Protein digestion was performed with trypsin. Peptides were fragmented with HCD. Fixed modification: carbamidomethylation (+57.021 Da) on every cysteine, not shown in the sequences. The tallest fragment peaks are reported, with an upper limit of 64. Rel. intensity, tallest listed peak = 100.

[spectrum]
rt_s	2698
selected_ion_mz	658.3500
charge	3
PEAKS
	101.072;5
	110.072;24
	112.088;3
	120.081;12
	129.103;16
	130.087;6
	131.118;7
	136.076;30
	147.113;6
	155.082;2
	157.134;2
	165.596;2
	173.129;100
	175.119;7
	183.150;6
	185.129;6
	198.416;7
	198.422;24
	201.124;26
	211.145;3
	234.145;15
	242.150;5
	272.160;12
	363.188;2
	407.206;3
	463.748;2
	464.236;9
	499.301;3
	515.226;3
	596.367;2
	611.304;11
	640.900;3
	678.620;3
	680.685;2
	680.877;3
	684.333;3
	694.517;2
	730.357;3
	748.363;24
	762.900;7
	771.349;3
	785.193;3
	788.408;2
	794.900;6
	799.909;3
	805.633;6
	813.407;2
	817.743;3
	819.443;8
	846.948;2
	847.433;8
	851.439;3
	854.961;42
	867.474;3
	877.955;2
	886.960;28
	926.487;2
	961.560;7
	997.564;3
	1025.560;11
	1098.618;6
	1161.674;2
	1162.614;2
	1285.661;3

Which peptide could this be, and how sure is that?
SIAIM(+15.99)RPNNLVHFTESK
Assignment confidence: 0.99

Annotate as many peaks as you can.
147.113 (y1+) | 234.145 (y2+) | 363.188 (y3+) | 464.236 (y4+) | 611.304 (y5+) | 748.363 (y6+) | 847.433 (y7+) | 1285.661 (y11+) | 794.900 (y13++) | 851.439 (y14++) | 886.960 (y15++) | 201.124 (b2+) | 272.160 (b3+) | 129.103 (y1-H2O+) | 130.087 (y1-NH3+) | 730.357 (y6-H2O+) | 762.900 (y13-CH4SO++) | 819.443 (y14-CH4SO++) | 854.961 (y15-CH4SO++) | 877.955 (y15-H2O++) | 1161.674 (b11-CH4SO+) | 173.129 (a2+) | 157.134 (internal IA-CO) | 185.129 (internal IA) | 515.226 (internal HFTE) | 110.072 (H immonium) | 112.088 (R-NH3 immonium) | 120.081 (F immonium)

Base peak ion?
Ion a2+ is the peak at m/z 173.129: the first 2 residues (SI), charge 1+, minus CO.

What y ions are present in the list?
y1, y2, y3, y4, y5, y6, y7, y11, y13, y14 and y15.

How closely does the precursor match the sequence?
The deviation from the calculated m/z of 658.3473 is +4.1 ppm.